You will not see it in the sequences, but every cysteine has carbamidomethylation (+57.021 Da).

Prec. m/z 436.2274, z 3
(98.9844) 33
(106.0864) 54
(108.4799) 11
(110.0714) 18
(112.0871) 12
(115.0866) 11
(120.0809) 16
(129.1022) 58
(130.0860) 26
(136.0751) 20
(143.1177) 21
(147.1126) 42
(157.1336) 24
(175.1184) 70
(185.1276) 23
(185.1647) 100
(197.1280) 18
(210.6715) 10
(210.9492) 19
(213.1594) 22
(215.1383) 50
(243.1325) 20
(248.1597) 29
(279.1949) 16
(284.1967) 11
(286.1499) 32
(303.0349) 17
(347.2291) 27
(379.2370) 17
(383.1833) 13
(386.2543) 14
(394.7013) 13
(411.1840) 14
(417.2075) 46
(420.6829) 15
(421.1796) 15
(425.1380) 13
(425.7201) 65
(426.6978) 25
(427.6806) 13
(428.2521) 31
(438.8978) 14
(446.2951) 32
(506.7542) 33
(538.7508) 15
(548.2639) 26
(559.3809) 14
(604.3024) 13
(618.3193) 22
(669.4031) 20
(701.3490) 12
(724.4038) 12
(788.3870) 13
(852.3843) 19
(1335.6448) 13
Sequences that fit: {"VIELSM[Oxidation]DEARK": 0.99}
Modified residues: oxidation on M6 | Molecular formula: C54H95N15O20S | Calculated monoisotopic mass: 1305.6599 Da | Matched intensity: 29% | Bonds covered: 6 of 10 | Observed mass: 1305.660 Da | Stretches of unproven order: E3-L4, D7-R10
Fragment matches:
(98.9844) 33 <unassigned>
(106.0864) 54 <unassigned>
(108.4799) 11 <unassigned>
(110.0714) 18 <unassigned>
(112.0871) 12 <Imm-R-NH3>
(115.0866) 11 <unassigned>
(120.0809) 16 <unassigned>
(129.1022) 58 <y1-H2O>
(130.0860) 26 <y1-NH3>
(136.0751) 20 <unassigned>
(143.1177) 21 <unassigned>
(147.1126) 42 <y1>
(157.1336) 24 <unassigned>
(175.1184) 70 <unassigned>
(185.1276) 23 <unassigned>
(185.1647) 100 <a2>
(197.1280) 18 <unassigned>
(210.6715) 10 <unassigned>
(210.9492) 19 <unassigned>
(213.1594) 22 <b2>
(215.1383) 50 <unassigned>
(243.1325) 20 <unassigned>
(248.1597) 29 <unassigned>
(279.1949) 16 <unassigned>
(284.1967) 11 <unassigned>
(286.1499) 32 <unassigned>
(303.0349) 17 <unassigned>
(347.2291) 27 <unassigned>
(379.2370) 17 <unassigned>
(383.1833) 13 <y6++>
(386.2543) 14 <unassigned>
(394.7013) 13 <y7-CH4SO++>
(411.1840) 14 <unassigned>
(417.2075) 46 <unassigned>
(420.6829) 15 <unassigned>
(421.1796) 15 <unassigned>
(425.1380) 13 <unassigned>
(425.7201) 65 <unassigned>
(426.6978) 25 <y7++>
(427.6806) 13 <unassigned>
(428.2521) 31 <unassigned>
(438.8978) 14 <unassigned>
(446.2951) 32 <unassigned>
(506.7542) 33 <unassigned>
(538.7508) 15 <y9-H2O++>
(548.2639) 26 <unassigned>
(559.3809) 14 <unassigned>
(604.3024) 13 <y10++>
(618.3193) 22 <y5>
(669.4031) 20 <unassigned>
(701.3490) 12 <unassigned>
(724.4038) 12 <unassigned>
(788.3870) 13 <y7-CH4SO>
(852.3843) 19 <y7>
(1335.6448) 13 <unassigned>

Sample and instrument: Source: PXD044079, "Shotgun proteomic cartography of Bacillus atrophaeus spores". The sample material stems from Bacillus atrophaeus ATCC 9372. The digestion used trypsin. The experiment used Q Exactive HF as its mass spectrometer.